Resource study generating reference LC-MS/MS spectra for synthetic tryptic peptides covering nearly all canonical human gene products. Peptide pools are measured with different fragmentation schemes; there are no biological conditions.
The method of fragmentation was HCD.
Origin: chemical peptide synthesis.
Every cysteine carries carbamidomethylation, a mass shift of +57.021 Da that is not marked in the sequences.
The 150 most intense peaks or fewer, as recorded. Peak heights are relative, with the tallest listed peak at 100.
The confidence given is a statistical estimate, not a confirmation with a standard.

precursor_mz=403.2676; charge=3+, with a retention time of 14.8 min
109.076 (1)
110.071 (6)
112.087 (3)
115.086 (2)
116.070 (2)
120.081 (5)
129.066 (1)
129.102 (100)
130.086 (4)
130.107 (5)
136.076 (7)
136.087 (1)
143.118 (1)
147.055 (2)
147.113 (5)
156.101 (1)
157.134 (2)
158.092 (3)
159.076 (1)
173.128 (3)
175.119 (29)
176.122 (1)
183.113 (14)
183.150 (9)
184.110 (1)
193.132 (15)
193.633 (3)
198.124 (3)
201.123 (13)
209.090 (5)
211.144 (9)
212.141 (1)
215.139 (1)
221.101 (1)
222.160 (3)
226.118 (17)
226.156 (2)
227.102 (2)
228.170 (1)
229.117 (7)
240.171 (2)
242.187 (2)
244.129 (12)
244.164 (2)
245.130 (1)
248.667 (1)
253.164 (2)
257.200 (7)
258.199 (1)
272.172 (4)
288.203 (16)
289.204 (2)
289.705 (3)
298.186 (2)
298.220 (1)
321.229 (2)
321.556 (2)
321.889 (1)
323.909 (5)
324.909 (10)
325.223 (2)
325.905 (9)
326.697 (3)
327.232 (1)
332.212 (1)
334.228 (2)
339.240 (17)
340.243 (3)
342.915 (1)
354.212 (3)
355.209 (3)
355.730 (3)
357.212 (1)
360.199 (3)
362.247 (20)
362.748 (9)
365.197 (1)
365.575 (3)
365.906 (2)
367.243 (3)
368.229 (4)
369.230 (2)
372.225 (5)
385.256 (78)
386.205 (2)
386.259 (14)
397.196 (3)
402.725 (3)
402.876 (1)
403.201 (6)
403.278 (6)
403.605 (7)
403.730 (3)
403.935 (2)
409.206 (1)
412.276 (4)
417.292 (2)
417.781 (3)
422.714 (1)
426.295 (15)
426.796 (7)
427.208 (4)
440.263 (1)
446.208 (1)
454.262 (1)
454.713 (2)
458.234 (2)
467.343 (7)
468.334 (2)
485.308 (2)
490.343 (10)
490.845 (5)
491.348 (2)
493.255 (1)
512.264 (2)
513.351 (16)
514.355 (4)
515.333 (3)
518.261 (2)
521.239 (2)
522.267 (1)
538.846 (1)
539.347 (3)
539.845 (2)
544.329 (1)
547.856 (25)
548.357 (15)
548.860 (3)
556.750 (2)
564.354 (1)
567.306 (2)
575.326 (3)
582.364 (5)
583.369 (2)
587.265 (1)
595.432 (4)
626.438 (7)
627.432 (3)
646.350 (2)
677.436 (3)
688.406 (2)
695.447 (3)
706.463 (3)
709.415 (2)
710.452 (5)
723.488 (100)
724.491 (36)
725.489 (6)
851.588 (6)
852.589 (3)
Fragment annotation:
175.119	y1
288.203	y2
385.256	y3
193.132	y3++
513.351	y4
626.438	y5
723.488	y6
362.247	y6++
851.588	y7
426.295	y7++
490.343	y8++
327.232	y8+++
547.856	y9++
365.575	y9+++
229.117	b2
357.212	b3
485.308	b4
582.364	b5
695.447	b6
412.276	b7++
158.092	y1-NH3
367.243	y3-H2O
368.229	y3-NH3
248.667	y4-NH3++
706.463	y6-NH3
417.781	y7-NH3++
538.846	y9-H2O++
539.347	y9-NH3++
564.354	b5-H2O
677.436	b6-H2O
201.123	a2
183.150	int(PL-CO)
211.144	int(PL)
226.156	int(KP)
242.187	int(LK)
244.129	int(DK)
257.200	int(KK)
339.240	int(KPL)
372.225	int(DKK)
112.087	immonium R-NH3
176.122	y1 13C
193.633	y3++ 13C
245.130	int(DK) 13C
289.204	y2 13C
340.243	int(KPL) 13C
362.748	y6++ 13C
365.906	y9+++ 13C
386.259	y3 13C
426.796	y7++ 13C
490.845	y8++ 13C
491.348	y8++ 13C2
514.355	y4 13C
539.845	y9-NH3++ 13C
548.357	y9++ 13C
548.860	y9++ 13C2
583.369	b5 13C
724.491	y6 13C
725.489	y6 13C2
852.589	y7 13C
Peptide: LDKKPLKPIR
Conf.: 99%
Lower-ranked matches: nothing close
PTMs: none
Chemical formula: C56H102N16O13
Error: -0.2 ppm
Bonds covered: 9 of 9
Observed mass: 1206.781 Da